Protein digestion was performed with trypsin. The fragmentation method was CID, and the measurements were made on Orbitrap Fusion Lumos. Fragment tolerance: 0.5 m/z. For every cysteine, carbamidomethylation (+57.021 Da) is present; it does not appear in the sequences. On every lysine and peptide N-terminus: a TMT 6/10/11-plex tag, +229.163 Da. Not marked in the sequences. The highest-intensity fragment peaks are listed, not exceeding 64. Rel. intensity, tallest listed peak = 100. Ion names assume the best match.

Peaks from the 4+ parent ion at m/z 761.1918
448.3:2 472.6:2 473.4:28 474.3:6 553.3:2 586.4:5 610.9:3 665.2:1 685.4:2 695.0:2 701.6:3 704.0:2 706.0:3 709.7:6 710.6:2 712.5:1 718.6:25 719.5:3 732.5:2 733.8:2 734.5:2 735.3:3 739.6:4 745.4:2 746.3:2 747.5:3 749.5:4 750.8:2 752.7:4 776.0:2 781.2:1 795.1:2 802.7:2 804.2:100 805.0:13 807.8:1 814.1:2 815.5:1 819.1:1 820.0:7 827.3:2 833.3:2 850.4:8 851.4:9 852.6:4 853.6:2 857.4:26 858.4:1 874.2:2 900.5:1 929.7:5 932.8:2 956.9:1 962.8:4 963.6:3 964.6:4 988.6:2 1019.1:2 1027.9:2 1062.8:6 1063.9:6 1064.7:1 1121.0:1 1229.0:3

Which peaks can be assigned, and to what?
y2 at 473.4; y3 at 586.4; y4 at 701.6; y12²⁺ at 718.6; b8²⁺ at 610.9; b10²⁺ at 704.0; b11²⁺ at 739.6; b12²⁺ at 804.2; b15²⁺ at 929.7; b17²⁺ at 1027.9; y2 13C at 474.3

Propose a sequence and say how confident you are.
KPPLAAALGEAEPPGPVDATDLPK
Estimated probability: 99%